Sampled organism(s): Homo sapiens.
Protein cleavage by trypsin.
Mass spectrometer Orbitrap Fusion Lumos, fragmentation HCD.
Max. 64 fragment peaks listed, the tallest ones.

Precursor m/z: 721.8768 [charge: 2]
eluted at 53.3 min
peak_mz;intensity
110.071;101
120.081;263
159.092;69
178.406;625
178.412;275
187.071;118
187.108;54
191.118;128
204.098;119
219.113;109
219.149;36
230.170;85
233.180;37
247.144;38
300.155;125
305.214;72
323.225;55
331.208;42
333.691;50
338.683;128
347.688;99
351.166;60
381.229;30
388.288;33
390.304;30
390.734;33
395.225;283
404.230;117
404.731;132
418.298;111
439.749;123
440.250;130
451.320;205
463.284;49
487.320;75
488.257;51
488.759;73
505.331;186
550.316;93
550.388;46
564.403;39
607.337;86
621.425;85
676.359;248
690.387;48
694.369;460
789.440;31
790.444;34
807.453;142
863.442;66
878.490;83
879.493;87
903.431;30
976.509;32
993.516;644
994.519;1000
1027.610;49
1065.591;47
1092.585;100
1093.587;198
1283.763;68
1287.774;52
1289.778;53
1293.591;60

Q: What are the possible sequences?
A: [+304.2071]-GTSGSLADVFAN, high

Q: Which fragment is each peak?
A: imm F = 120.081 | y2-NH3+ = 187.071 | y2+ = 204.098 | int. LAD = 300.155 | whole tag = 305.214 | y3+ = 351.166 | b2+ = 463.284 | b3+ = 550.316 | b4+ = 607.337 | b5-H2O+ = 676.359 | b5+ = 694.369 | b6-H2O+ = 789.440 | b6+ = 807.453 | b7+ = 878.490 | b7+ M+1 = 879.493 | b8+ = 993.516 | b9+ = 1092.585

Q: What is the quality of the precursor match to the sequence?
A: The calculated m/z comes out at 721.8760, for an error of +1.2 ppm.

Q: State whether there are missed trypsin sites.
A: No site was missed.

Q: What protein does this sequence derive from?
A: Disco-interacting protein 2 homolog B (DIP2B, Q9P265), residues 199 to 210.

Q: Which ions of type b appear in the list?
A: b2, b3, b4, b5, b6, b7, b8 and b9.